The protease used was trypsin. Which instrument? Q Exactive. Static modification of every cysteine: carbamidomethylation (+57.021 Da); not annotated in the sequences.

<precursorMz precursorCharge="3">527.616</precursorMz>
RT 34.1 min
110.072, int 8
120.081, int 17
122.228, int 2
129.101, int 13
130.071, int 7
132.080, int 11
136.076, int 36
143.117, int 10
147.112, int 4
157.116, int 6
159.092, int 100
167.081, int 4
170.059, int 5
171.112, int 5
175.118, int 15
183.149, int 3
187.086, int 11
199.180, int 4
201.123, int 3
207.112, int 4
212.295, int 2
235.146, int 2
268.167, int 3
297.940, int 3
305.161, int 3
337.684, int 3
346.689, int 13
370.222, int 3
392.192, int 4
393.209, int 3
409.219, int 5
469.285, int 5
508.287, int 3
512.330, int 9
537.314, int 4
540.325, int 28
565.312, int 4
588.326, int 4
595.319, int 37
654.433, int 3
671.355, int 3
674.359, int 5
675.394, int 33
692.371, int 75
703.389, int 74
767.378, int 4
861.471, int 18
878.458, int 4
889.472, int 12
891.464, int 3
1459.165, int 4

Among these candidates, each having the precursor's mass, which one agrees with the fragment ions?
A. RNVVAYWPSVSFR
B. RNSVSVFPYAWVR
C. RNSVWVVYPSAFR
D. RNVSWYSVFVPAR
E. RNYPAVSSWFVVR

A = RNVVAYWPSVSFR.

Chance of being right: 0.99
Peak assignments: 175.118 (y(1)+), 409.219 (y(3)+), 508.287 (y(4)+), 595.319 (y(5)+), 692.371 (y(6)+), 346.689 (y(6)++), 878.458 (y(7)+), 370.222 (b(3)+), 469.285 (b(4)+), 235.146 (b(4)++), 540.325 (b(5)+), 703.389 (b(6)+), 889.472 (b(7)+), 305.161 (y(2)-NH3+), 392.192 (y(3)-NH3+), 674.359 (y(6)-H2O+), 337.684 (y(6)-H2O++), 512.330 (a(5)+), 675.394 (a(6)+), 861.471 (a(7)+), 143.117 (int(VA-CO)), 171.112 (int(VA)), 120.081 (immonium F), 136.076 (immonium Y), 159.092 (immonium W)